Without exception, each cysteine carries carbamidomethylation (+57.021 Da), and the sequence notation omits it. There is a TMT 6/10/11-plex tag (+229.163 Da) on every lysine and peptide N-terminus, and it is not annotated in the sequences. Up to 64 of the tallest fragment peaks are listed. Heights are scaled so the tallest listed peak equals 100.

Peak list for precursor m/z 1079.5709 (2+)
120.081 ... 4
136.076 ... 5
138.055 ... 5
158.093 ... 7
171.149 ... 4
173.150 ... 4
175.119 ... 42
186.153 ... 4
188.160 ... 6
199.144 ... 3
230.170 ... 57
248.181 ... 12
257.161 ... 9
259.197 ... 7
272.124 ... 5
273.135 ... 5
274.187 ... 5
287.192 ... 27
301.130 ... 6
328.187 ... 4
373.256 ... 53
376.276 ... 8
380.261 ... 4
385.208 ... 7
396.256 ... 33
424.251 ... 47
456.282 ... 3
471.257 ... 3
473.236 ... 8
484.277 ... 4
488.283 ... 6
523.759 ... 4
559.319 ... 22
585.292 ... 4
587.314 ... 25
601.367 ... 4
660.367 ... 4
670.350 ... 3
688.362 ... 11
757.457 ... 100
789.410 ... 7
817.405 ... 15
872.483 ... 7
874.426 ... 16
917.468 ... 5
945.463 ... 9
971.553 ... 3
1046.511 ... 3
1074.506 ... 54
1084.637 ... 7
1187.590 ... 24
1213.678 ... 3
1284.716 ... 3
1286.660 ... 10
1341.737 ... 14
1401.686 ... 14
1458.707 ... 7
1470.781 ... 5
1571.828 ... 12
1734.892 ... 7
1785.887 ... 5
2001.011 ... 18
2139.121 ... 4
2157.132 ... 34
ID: GHYTEGAELVDGVLDVVR - confident, 99%
Modifications: only the fixed ones
Chemical formula: C92[13C]4H153N24[15N]O31
Theoretical neutral mass: 2157.1269 Da
Precursor error: +0.2 ppm
Backbone bonds with an ion: 17 of 17
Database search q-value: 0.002
Precursor neutral mass: 2157.127 Da
Fragment assignments: imm(Y) = 136.076, y1-17 = 158.093, internal VV-28 = 171.149, y1 = 175.119, internal VV = 199.144, whole tag = 230.170, y2-17 = 257.161, a1 = 259.197, internal VDG = 272.124, internal HY-28 = 273.135, y2 = 274.187, b1 = 287.192, internal HY = 301.130, internal LVD = 328.187, y3 = 373.256, internal LVDG = 385.208, a2 = 396.256, b2 = 424.251, y4-17 = 471.257, y4 = 488.283, a3 = 559.319, b9-18^2+ = 585.292, b3 = 587.314, y5 = 601.367, a4 = 660.367, b4-18 = 670.350, b4 = 688.362, y7 = 757.457, a5 = 789.410, b5 = 817.405, y8 = 872.483, b6 = 874.426, a7 = 917.468, b7 = 945.463, y9 = 971.553, a8 = 1046.511, b8 = 1074.506, y10 = 1084.637, b9 = 1187.590, y11 = 1213.678, y12 = 1284.716, b10 = 1286.660, y13 = 1341.737, b11 = 1401.686, b12 = 1458.707, y14 = 1470.781, y15 = 1571.828, y16 = 1734.892, b15 = 1785.887

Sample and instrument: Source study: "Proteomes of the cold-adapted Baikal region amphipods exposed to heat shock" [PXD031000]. Whole animals (pooled for small species); reduction with TCEP, alkylation with IAA, trypsin digestion and TMT 10-plex labelling on SP3 beads; nano-UPLC C18 150-min gradient, chip-based ESI, Q Exactive HCD. Conditions of this sample: organism: Eulimnogammarus verrucosus; material: whole body; mixed conditions: heat shock (24.6 °C, 24 h), control 6 °C before and after exposition, pooled reference. Digest: trypsin. The mass spectrometer used for acquisition was Q Exactive. Processing: isotope clusters collapsed and converted to charge 1; other peaks left as measured.